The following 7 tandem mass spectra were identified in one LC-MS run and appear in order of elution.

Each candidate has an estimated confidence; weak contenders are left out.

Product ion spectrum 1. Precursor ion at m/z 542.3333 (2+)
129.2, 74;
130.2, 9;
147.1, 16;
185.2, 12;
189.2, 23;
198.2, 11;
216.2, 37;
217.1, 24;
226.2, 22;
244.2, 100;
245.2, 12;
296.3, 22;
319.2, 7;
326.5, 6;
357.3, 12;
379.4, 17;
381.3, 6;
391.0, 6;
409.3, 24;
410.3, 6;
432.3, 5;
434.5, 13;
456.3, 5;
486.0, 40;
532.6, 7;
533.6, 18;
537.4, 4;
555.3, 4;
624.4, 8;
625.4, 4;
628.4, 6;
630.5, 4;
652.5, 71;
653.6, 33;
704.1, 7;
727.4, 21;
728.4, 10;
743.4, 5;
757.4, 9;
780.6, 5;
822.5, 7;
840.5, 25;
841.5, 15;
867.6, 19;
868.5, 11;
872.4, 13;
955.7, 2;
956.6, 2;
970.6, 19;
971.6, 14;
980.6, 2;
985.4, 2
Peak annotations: {"129.2": "y1-H2O", "147.1": "y1", "189.2": "a2", "217.1": "b2", "226.2": "y2-H2O", "244.2": "y2", "357.3": "y3", "391.0": "y7++", "432.3": "b4", "434.5": "y8++", "456.3": "y4", "486.0": "y9++", "533.6": "precursor-H2O++", "537.4": "y5-H2O", "555.3": "y5", "628.4": "b6", "652.5": "y6", "653.6": "y6 isotope", "727.4": "b7", "728.4": "b7 isotope", "780.6": "y7", "822.5": "b8-H2O", "840.5": "b8", "841.5": "b8 isotope", "867.6": "y8", "868.5": "y8 isotope", "970.6": "y9", "971.6": "y9 isotope"}
Proposed sequence: ICSKPVVLPK
P(correct): 0.90
Competing matches: nothing close

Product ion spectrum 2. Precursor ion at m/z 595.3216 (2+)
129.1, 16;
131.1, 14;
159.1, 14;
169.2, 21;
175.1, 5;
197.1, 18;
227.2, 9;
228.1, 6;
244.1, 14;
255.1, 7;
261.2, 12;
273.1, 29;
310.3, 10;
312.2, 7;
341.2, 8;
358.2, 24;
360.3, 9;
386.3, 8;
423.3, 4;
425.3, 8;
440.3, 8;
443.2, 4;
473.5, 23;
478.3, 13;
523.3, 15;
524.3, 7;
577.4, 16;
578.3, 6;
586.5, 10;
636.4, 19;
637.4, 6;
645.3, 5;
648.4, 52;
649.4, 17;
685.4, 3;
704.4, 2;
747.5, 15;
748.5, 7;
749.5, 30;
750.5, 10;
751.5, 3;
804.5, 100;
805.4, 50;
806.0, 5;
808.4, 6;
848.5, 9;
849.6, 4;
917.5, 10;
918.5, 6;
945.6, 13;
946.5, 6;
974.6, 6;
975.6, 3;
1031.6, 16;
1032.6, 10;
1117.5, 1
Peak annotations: {"131.1": "a2", "159.1": "b2", "175.1": "y1", "255.1": "b4-H2O", "273.1": "b4", "358.2": "a5", "386.3": "b5", "425.3": "b6-H2O", "443.2": "b6", "478.3": "y4", "577.4": "y5", "578.3": "y5 isotope", "586.5": "precursor-H2O++", "648.4": "y6", "649.4": "y6 isotope", "747.5": "y7", "748.5": "y7 isotope", "804.5": "y8", "805.4": "y8 isotope", "917.5": "y9", "918.5": "y9 isotope", "974.6": "y10", "975.6": "y10 isotope", "1031.6": "y11", "1032.6": "y11 isotope"}
Proposed sequence: SAGGIGVAVSCIR
P(correct): 0.90
Competing matches: nothing close

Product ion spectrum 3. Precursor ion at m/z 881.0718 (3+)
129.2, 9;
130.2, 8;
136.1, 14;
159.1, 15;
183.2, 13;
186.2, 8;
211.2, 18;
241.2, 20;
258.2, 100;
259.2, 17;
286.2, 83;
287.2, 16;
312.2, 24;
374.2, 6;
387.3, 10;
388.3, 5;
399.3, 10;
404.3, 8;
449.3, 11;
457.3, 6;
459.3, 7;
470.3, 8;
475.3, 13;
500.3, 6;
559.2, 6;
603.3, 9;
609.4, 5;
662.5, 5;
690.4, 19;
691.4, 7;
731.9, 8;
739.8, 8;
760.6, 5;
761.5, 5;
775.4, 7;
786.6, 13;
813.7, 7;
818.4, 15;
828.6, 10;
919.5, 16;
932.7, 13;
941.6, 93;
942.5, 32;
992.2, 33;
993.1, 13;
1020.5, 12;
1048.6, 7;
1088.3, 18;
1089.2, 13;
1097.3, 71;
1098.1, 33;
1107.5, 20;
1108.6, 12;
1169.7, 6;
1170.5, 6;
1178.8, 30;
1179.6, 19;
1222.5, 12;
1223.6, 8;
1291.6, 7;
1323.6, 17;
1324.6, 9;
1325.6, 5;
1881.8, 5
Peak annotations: {"136.1": "Y immonium", "159.1": "W immonium", "258.2": "a2", "286.2": "b2", "399.3": "y3", "449.3": "b3", "500.3": "y4", "603.3": "y5", "662.5": "y12++", "690.4": "y6", "691.4": "y6 isotope", "731.9": "y20+++", "760.6": "b6", "818.4": "y7", "828.6": "y15++", "919.5": "y8", "932.7": "y17-H2O++", "941.6": "y17++", "992.2": "y18++", "1020.5": "y9", "1048.6": "y19++", "1088.3": "y20-H2O++", "1097.3": "y20++", "1107.5": "y10", "1108.6": "y10 isotope", "1169.7": "y21-H2O++", "1178.8": "y21++", "1222.5": "y11", "1223.6": "y11 isotope", "1323.6": "y12", "1324.6": "y12 isotope", "1881.8": "y17"}
Proposed sequence: WVYPLTPEANFTDSTTQSCTHSR
P(correct): 0.90
Competing matches: nothing close

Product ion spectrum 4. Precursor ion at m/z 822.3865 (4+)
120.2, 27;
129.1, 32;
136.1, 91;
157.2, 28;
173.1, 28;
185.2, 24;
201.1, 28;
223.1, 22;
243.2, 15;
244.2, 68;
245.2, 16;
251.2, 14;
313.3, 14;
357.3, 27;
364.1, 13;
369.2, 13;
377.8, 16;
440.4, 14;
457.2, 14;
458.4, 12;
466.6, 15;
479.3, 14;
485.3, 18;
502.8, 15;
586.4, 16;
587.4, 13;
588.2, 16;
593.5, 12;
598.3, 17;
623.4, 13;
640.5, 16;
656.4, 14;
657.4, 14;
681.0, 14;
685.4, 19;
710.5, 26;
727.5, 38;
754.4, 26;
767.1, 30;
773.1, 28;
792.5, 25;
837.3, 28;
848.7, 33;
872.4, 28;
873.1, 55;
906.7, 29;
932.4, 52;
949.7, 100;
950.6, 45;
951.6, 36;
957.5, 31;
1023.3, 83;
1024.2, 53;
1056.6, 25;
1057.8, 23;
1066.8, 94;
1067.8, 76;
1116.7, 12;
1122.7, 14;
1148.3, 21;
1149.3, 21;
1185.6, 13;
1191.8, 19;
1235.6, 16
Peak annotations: {"136.1": "b2++", "157.2": "y1-H2O", "357.3": "a3", "457.2": "y4-H2O", "479.3": "b9++", "588.2": "y12++", "593.5": "b11++", "710.5": "y14++ or b7-H2O", "767.1": "y15++", "932.4": "y9", "957.5": "b9", "1056.6": "b10 or b19++", "1185.6": "b11"}
Proposed sequence: LRDSANANDVETVQQLLEDGADPCAADDKGR
P(correct): 0.90
Competing matches: nothing close

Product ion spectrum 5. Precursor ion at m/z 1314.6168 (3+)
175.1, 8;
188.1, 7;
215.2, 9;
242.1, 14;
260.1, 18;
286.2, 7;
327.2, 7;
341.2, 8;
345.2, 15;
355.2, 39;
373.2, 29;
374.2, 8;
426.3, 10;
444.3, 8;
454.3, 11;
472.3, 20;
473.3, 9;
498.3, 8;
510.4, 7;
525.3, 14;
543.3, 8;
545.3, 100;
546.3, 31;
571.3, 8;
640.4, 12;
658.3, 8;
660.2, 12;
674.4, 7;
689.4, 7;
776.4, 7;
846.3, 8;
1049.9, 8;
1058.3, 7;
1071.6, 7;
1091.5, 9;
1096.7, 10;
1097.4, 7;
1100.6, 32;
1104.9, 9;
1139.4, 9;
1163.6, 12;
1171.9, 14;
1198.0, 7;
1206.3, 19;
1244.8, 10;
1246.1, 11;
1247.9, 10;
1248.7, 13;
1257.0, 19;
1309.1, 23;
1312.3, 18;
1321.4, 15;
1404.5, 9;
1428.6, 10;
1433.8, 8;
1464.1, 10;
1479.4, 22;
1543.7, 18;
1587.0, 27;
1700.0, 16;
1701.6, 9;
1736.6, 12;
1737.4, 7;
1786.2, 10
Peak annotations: {"175.1": "y1", "242.1": "b3-H2O", "260.1": "b3", "286.2": "y2-H2O", "345.2": "a4", "355.2": "b4-H2O", "373.2": "b4", "374.2": "b4 isotope", "444.3": "a5", "454.3": "b5-H2O", "472.3": "b5", "525.3": "b6-H2O", "543.3": "b6", "545.3": "y5", "546.3": "y5 isotope", "640.4": "b7-H2O", "658.3": "b7", "660.2": "y6", "846.3": "y7", "1163.6": "y10", "1206.3": "y22++", "1257.0": "y23++ or b36+++", "1433.8": "b28++"}
Proposed sequence: SATIVADLSETTIQTPDGEERLGGEAHSMVWDPSGER
P(correct): 0.90
Competing matches: nothing close
Modified residues: none | Elemental formula: C165H261N47O63S | Intensity explained: 48% | Bonds covered: 12 of 36 | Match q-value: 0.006

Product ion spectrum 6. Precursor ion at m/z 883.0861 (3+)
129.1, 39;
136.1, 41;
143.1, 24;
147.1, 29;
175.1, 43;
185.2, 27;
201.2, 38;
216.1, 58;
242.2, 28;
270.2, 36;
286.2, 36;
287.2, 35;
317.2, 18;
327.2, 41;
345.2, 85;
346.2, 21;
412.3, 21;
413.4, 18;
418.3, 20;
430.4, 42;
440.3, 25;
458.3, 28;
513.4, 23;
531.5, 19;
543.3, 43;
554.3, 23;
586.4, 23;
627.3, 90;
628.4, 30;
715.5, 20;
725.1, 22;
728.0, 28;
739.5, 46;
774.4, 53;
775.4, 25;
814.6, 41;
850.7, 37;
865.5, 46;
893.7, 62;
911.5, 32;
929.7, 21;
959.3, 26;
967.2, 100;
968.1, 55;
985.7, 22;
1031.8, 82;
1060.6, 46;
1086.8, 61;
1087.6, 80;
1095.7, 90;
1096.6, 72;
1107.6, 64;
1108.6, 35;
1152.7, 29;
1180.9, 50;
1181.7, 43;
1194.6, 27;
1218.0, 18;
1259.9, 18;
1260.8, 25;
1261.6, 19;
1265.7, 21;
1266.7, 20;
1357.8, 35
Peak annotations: {"147.1": "a2", "175.1": "y1 or b2", "270.2": "b3-H2O", "317.2": "a4", "327.2": "b4-H2O", "345.2": "b4", "440.3": "b5-H2O", "458.3": "b5", "543.3": "y15+++", "554.3": "y10++", "586.4": "b6", "627.3": "y6", "628.4": "y6 isotope", "715.5": "b7", "774.4": "y7", "775.4": "y7 isotope", "814.6": "y15++", "893.7": "y17++", "911.5": "y8", "967.2": "y18++", "1031.8": "y19++", "1095.7": "y20++", "1107.6": "y10", "1108.6": "y10 isotope", "1180.9": "y22++", "1194.6": "y11", "1265.7": "y12", "1266.7": "y12 isotope"}
Proposed sequence: SSLGIQEFSACMQASPVHFPNGSPR
P(correct): 0.90
Competing matches: nothing close

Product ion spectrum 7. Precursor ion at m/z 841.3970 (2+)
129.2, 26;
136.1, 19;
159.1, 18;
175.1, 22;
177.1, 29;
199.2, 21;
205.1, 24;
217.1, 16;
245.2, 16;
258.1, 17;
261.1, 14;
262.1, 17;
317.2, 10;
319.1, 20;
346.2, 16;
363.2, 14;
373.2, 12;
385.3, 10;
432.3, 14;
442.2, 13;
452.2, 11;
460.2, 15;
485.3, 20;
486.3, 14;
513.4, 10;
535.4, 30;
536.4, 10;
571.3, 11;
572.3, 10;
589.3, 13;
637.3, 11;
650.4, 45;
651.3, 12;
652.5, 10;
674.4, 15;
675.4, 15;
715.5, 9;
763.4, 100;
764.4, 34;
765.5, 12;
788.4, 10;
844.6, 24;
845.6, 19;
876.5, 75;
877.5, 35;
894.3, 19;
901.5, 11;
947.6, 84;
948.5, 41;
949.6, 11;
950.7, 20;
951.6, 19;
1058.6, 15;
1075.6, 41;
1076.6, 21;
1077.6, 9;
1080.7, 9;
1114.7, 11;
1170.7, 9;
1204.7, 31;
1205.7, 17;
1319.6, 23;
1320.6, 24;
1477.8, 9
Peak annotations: {"175.1": "y1", "177.1": "a2", "205.1": "b2", "262.1": "b3 or y2", "319.1": "y3", "363.2": "b4", "432.3": "y4", "460.2": "b5-H2O", "535.4": "y5", "536.4": "y5 isotope", "589.3": "b6-H2O", "650.4": "y6", "651.3": "y6 isotope", "763.4": "y7", "764.4": "y7 isotope", "788.4": "b8-H2O", "876.5": "y8", "877.5": "y8 isotope", "947.6": "y9", "948.5": "y9 isotope", "1058.6": "y10-NH3", "1075.6": "y10", "1076.6": "y10 isotope", "1204.7": "y11", "1205.7": "y11 isotope", "1319.6": "y12", "1477.8": "y14"}
Proposed sequence: GFGTDEQAIIDCLGSR
P(correct): 0.90
Competing matches: nothing close

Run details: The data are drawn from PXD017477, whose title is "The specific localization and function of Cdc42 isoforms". The sample derives from Homo sapiens. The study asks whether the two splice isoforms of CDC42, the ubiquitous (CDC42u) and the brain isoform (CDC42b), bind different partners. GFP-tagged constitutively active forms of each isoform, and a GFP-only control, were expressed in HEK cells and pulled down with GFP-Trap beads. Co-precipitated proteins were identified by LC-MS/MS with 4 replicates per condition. The sample: strain: HEK; material: cell lysate; extract: GFP-Trap immunoprecipitation, on-bead trypsin/LysC digest; time: 2 days after transfection. The digesting enzyme was trypsin. Measured on Orbitrap Fusion (HCD). Fragments were measured at unit resolution, so match them within 0.5 m/z.